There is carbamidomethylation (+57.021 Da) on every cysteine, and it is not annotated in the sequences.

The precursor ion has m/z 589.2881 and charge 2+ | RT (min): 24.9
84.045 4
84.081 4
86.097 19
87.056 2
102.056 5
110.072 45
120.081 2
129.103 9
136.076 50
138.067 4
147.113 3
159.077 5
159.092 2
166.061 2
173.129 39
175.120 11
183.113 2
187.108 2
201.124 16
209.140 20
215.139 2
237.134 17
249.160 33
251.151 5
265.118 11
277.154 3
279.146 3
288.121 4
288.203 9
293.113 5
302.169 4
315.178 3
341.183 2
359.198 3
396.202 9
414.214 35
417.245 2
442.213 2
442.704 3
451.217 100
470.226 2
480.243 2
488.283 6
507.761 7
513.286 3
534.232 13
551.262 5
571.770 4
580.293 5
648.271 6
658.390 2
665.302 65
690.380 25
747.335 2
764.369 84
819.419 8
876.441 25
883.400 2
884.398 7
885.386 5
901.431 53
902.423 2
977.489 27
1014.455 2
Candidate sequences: {"YIHVNW[Dioxidation]TGR": "fairly confident"}
Modified residues: dioxidation on W6 | Calculated monoisotopic mass: 1176.5676 Da | Mass error: -5.1 ppm | Matched intensity: 71% | Cleavages seen: 6 of 8 | Order not fixed by the main ion series: W6-G8
Annotation: 451.217 -> y7++, 764.369 -> y6, 665.302 -> y5, 901.431 -> y7, 136.076 -> Imm-Y, 110.072 -> Imm-H, 414.214 -> b3, 249.160 -> a2, 209.140 -> int(HV-CO), 86.097 -> Imm-L/I, 237.134 -> int(HV), 534.232 -> y4-NH3, 175.120 -> y1, 396.202 -> b3-H2O, 507.761 -> y8++, 884.398 -> y7-NH3, 648.271 -> y5-NH3, 251.151 -> int(IH), 159.077 -> int(TG), 551.262 -> y4, 580.293 -> p-H2O++, 315.178 -> y3-H2O, 513.286 -> b4, 277.154 -> b2, 442.704 -> y7-NH3++, 159.092 -> Imm-W, 87.056 -> Imm-N, 747.335 -> y6-NH3, 442.213 -> y7-H2O++

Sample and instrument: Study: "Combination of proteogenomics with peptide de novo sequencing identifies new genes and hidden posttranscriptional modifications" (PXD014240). The sample material stems from Sordaria macrospora. Enzyme used for proteolysis: trypsin.